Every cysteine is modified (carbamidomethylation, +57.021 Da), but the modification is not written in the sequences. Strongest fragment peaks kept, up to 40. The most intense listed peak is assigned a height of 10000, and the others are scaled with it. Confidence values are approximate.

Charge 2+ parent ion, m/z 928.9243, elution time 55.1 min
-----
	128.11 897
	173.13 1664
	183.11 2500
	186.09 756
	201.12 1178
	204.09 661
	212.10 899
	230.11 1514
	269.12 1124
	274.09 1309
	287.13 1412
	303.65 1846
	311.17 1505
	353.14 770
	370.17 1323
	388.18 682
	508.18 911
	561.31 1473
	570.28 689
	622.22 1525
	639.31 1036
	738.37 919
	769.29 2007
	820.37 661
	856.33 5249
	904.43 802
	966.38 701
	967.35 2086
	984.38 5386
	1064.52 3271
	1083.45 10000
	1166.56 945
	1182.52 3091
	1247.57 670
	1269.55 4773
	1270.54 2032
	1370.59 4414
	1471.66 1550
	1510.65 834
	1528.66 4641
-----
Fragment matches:
  173.13 a2+
  183.11 b2-H2O+
  186.09 int. QG
  201.12 b2+
  212.10 int. TQ-H2O
  230.11 int. TQ
  269.12 int. TQG-H2O
  287.13 int. TQG
  311.17 b3-H2O+
  388.18 int. TQGT
  570.28 b6-H2O+
  622.22 y5+
  769.29 y6+
  856.33 y7+
  966.38 y8-H2O+
  967.35 y8-NH3+
  984.38 y8+
  1083.45 y9+
  1182.52 y10+
  1269.55 y11+
  1370.59 y12+
  1471.66 y13+
  1510.65 y14-H2O+
  1528.66 y14+
Assignment: VTQGTTSVVQSFN[+0.9840]RGDC, low
Observed mass: 1855.834 Da

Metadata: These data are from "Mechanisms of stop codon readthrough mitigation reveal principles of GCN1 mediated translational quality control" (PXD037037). Organisms in this study: Caenorhabditis elegans and Homo sapiens. Proteins were proteolysed with trypsin. The measurements used Q Exactive HF as the mass spectrometer and HCD for fragmentation.